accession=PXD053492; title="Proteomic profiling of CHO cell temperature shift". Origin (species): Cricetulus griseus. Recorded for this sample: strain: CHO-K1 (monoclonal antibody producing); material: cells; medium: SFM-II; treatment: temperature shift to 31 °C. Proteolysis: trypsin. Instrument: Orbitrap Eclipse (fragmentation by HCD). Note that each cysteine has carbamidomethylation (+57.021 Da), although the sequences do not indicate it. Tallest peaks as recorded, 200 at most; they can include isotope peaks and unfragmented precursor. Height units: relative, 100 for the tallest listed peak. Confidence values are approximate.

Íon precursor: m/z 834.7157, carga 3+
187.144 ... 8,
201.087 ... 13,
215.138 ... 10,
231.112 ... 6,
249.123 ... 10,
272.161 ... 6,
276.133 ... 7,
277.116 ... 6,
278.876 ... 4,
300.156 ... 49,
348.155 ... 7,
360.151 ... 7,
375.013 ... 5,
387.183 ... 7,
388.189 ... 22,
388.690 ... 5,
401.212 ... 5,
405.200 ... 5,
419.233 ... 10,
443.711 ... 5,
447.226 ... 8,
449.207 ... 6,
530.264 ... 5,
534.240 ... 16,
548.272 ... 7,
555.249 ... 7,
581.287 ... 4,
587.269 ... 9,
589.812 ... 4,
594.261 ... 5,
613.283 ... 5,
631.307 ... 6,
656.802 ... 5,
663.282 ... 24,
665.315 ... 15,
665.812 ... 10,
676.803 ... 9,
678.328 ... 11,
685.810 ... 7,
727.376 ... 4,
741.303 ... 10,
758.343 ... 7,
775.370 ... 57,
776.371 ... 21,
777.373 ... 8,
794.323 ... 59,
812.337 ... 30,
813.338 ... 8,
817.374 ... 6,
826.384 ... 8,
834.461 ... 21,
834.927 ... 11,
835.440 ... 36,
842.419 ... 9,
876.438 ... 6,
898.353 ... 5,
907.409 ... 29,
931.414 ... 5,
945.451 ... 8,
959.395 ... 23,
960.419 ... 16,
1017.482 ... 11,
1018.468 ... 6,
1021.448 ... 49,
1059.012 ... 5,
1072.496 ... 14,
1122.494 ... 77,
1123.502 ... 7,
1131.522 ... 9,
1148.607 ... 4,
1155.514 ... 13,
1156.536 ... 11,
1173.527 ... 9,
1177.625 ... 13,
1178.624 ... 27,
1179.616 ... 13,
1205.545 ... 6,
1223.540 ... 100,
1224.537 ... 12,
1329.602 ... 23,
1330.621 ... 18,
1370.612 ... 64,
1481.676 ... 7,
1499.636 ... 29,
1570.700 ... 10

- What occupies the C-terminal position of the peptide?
  R = arginine.

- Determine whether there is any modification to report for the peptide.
  Yes, the peptide carries acetylation on the N-terminus.

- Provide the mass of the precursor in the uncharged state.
  Neutral mass: 2501.125 Da; formula: (m/z − 1.00728) × 3.

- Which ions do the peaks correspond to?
  388.189 = y6^2; 388.690 = y6^2 isotope; 443.711 = y7-NH3^2; 449.207 = y3-H2O; 555.249 = int PTNGGQ; 587.269 = b10^2; 656.802 = y12-NH3^2; 665.315 = y12^2; 665.812 = y12^2 isotope; 678.328 = y5; 741.303 = b6; 758.343 = y6-NH3; 775.370 = y6; 776.371 = y6 isotope; 777.373 = y6 2nd isotope; 794.323 = b7-H2O; 812.337 = b7; 813.338 = b7 isotope; 931.414 = a8; 945.451 = y17^2; 959.395 = b8; 1017.482 = y9; 1018.468 = b19^2; 1072.496 = b9; 1131.522 = y10; 1155.514 = b10-H2O; 1156.536 = y21-NH3^2; 1173.527 = b10; 1329.602 = y12

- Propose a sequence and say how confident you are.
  {"(ac)-MNHTSQAFLTPTNGGQPPNYER": "99%"}
Another precursor seems to contribute: VAEFTTNLMEEEEK (2+, m/z 835.38): 300.156 = b3; 405.200 = y3; 447.226 = b4; 534.240 = y4; 548.272 = b5; 663.282 = y5; 907.409 = y7; 1021.448 = y8; 1122.494 = y9; 1223.540 = y10; 1370.612 = y11; 1570.700 = y13